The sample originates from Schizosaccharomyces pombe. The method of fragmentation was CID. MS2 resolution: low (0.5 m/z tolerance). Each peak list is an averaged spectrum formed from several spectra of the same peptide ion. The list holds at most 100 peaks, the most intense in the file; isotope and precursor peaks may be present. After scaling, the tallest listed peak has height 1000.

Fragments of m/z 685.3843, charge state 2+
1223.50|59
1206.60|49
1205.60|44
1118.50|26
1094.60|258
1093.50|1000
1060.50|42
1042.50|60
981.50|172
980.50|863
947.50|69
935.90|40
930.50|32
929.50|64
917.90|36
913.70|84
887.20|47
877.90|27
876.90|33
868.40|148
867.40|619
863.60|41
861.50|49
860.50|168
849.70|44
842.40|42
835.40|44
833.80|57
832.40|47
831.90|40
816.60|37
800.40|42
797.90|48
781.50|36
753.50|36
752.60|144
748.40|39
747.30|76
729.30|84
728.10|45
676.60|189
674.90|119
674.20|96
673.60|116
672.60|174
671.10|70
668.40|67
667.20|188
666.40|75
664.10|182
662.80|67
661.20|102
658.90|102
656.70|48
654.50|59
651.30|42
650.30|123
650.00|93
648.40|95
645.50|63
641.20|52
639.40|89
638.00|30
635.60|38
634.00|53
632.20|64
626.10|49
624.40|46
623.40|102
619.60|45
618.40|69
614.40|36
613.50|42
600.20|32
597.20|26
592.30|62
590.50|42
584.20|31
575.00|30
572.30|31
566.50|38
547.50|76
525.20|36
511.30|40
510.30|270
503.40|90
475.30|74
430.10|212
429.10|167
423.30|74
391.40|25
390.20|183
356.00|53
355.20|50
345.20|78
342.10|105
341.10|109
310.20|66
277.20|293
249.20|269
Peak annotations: y2 +YK 310.20, y3 +I 423.30, y4 +S 510.30, y5 +I 623.40, y7 +DE 867.40, y8 +I 980.50, y9 +I 1093.50, b2 +YL 277.20, b3 +I 390.20, b4 +I 503.40, b5 +D 618.40, b6 +E 747.30, b7 +I 860.50, b8 +S 947.50, b9 +I 1060.50, b6-H2O 729.30, b7-H2O 842.40, b8-H2O 929.50, b9-H2O 1042.50, b10-H2O 1205.60, a2 249.20, a4 475.30, precursor-H2O^2 676.60, b3 13C 391.40, y4 13C 511.30, y5 13C 624.40, b6 13C 748.40, b7 13C 861.50, y7 13C 868.40, b8-H2O 13C 930.50, y8 13C 981.50, y9 13C 1094.60
Possible identities:
* YLIIDEISIYK (0.99)
Monoisotopic mass: 1368.7541 Da; Matched intensity: 55%; Bonds covered: 8 of 10; Source protein: TATA-binding protein-associated factor mot1 (mot1, O43065); Location: 958-968; Organism: Schizosaccharomyces pombe; Stretches of unproven order: Y1-L2, Y10-K11